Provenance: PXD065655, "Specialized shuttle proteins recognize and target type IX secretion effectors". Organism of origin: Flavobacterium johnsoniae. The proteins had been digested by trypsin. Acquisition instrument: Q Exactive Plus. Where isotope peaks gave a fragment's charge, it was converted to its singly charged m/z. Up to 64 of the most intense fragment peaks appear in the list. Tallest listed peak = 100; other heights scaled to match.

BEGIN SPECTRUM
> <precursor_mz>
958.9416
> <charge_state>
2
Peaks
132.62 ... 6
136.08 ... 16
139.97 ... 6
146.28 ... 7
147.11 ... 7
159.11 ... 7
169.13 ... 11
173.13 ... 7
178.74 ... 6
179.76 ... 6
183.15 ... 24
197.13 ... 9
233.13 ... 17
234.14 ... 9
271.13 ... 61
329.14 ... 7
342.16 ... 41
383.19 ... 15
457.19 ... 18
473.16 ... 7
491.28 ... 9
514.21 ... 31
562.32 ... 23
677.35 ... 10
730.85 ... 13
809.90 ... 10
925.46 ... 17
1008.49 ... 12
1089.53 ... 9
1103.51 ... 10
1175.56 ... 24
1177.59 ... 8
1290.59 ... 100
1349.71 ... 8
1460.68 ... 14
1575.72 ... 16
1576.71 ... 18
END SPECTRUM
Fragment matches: 147.11 y1 +K; 491.28 y4 +SEK; 562.32 y5 +A; 677.35 y6 +D; 925.46 y8 +TF; 1175.56 y10 +SY; 1290.59 y11 +D; 1460.68 y13 +GI; 730.85 y13++; 1575.72 y14 +D; 271.13 b2 +(+27.99)-EL; 342.16 b3 +A; 457.19 b4 +D; 514.21 b5 +G; 136.08 Imm-Y
Assignment: (+27.99)-ELADGIDSYTFDASEKK [probable]
Chemical formula: C83H125N19O33 | Calculated monoisotopic mass: 1915.8687 Da | Mass error: -0.0 ppm | Cleavages seen: 11 of 16 | Species: Flavobacterium johnsoniae | Neutral mass: 1915.869 Da | Stretches of unproven order: E1-L2, S8-Y9, T10-F11, S14-K16